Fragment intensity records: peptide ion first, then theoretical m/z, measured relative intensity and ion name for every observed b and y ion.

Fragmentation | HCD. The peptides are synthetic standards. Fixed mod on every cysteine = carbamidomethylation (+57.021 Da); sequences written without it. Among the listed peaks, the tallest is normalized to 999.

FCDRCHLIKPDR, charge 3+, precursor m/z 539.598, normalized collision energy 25
    m=175.119;h=507 [y1]
    m=258.150;h=73 [y4^2+]
    m=308.106;h=30 [b2]
    m=314.692;h=66 [y5^2+]
    m=371.235;h=191 [y6^2+]
    m=387.199;h=398 [y3]
    m=423.133;h=68 [b3]
    m=438.666;h=436 [b6^2+]
    m=439.764;h=39 [y7^2+]
    m=495.208;h=999 [b7^2+]
    m=515.294;h=524 [y4]
    m=551.750;h=416 [b8^2+]
    m=597.830;h=91 [y9^2+]
    m=615.797;h=146 [b9^2+]
    m=628.378;h=781 [y5]
    m=655.343;h=144 [y10^2+]
    m=721.837;h=591 [b11^2+]
    m=735.359;h=133 [y11^2+]
    m=741.462;h=117 [y6]
    m=876.324;h=270 [b6]
    m=989.408;h=71 [b7]
    m=1102.492;h=52 [b8]

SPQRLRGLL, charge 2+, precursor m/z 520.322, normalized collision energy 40
    m=132.102;h=725 [y1]
    m=185.092;h=626 [b2]
    m=245.186;h=214 [y2]
    m=313.151;h=87 [b3]
    m=364.250;h=102 [y6^2+]
    m=369.722;h=908 [b6^2+]
    m=398.233;h=443 [b7^2+]
    m=428.280;h=52 [y7^2+]
    m=454.775;h=548 [b8^2+]
    m=458.309;h=484 [y4]
    m=469.252;h=389 [b4]
    m=476.806;h=575 [y8^2+]
    m=571.393;h=999 [y5]
    m=582.336;h=190 [b5]
    m=727.494;h=97 [y6]
    m=855.552;h=82 [y7]

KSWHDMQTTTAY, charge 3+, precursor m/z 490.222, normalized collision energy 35
    m=182.081;h=999 [y1]
    m=216.134;h=8 [b2]
    m=253.118;h=104 [y2]
    m=327.653;h=14 [b5^2+]
    m=393.174;h=24 [b6^2+]
    m=455.214;h=2 [y4]
    m=457.203;h=90 [b7^2+]
    m=507.727;h=93 [b8^2+]
    m=539.273;h=31 [b4]
    m=558.251;h=24 [b9^2+]
    m=608.774;h=10 [b10^2+]
    m=644.293;h=4 [b11^2+]
    m=654.299;h=27 [b5]
    m=785.340;h=26 [b6]
    m=913.398;h=30 [b7]
    m=1014.446;h=11 [b8]
    m=1115.494;h=4 [b9]

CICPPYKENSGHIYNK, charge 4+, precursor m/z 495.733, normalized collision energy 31
    m=147.113;h=318 [y1]
    m=261.156;h=283 [y2]
    m=274.122;h=432 [b2]
    m=337.685;h=94 [y5^2+]
    m=424.219;h=344 [y3]
    m=434.153;h=251 [b3]
    m=466.733;h=30 [y8^2+]
    m=481.876;h=51 [b12^3+]
    m=483.909;h=373 [y12^3+]
    m=516.260;h=999 [y13^3+]
    m=531.254;h=34 [y9^2+]
    m=537.303;h=276 [y4]
    m=569.603;h=721 [y14^3+]
    m=595.302;h=263 [y10^2+]
    m=674.362;h=100 [y5]
    m=676.833;h=119 [y11^2+]
    m=722.311;h=29 [b12^2+]
    m=725.360;h=653 [y12^2+]
    m=731.383;h=109 [y6]
    m=773.886;h=684 [y13^2+]
    m=818.416;h=50 [y7]
    m=932.458;h=49 [y8]
    m=1061.501;h=45 [y9]
    m=1189.596;h=82 [y10]

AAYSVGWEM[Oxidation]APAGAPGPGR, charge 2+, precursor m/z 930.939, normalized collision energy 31
    m=143.081;h=48 [b2]
    m=175.119;h=44 [y1]
    m=306.145;h=98 [b3]
    m=329.193;h=93 [y3]
    m=386.215;h=56 [y4]
    m=393.177;h=145 [b4]
    m=483.267;h=999 [y5]
    m=499.248;h=26 [y11^2+]
    m=549.267;h=47 [b6]
    m=554.305;h=118 [y6]
    m=611.326;h=194 [y7]
    m=656.809;h=30 [y13^2+]
    m=682.363;h=60 [y8]
    m=734.854;h=39 [y15^2+]
    m=735.346;h=65 [b7]
    m=779.416;h=993 [y9]
    m=850.453;h=367 [y10]
    m=864.389;h=43 [b8]
    m=997.488;h=274 [y11]
    m=1011.424;h=38 [b9]
    m=1082.461;h=53 [b10]
    m=1126.531;h=350 [y12]
    m=1312.610;h=162 [y13]
    m=1369.632;h=627 [y14]
    m=1468.700;h=75 [y15]
    m=1555.732;h=33 [y16]

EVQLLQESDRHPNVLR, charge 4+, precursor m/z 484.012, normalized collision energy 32
    m=175.119;h=166 [y1]
    m=229.118;h=81 [b2]
    m=288.203;h=45 [y2]
    m=297.847;h=22 [y7^3+]
    m=299.687;h=622 [y5^2+]
    m=357.177;h=32 [b3]
    m=365.200;h=21 [y9^3+]
    m=368.217;h=32 [y6^2+]
    m=387.271;h=94 [y3]
    m=408.214;h=53 [y10^3+]
    m=445.893;h=113 [b11^3+]
    m=446.267;h=297 [y7^2+]
    m=450.901;h=200 [y11^3+]
    m=470.261;h=14 [b4]
    m=478.244;h=9 [b12^3+]
    m=488.595;h=573 [y12^3+]
    m=501.314;h=158 [y4]
    m=503.781;h=71 [y8^2+]
    m=516.258;h=10 [b13^3+]
    m=526.290;h=354 [y13^3+]
    m=547.297;h=419 [y9^2+]
    m=568.976;h=62 [y14^3+]
    m=598.367;h=275 [y5]
    m=611.818;h=854 [y10^2+]
    m=668.336;h=82 [b11^2+]
    m=675.847;h=999 [y11^2+]
    m=732.389;h=618 [y12^2+]
    m=735.426;h=55 [y6]
    m=788.931;h=112 [y13^2+]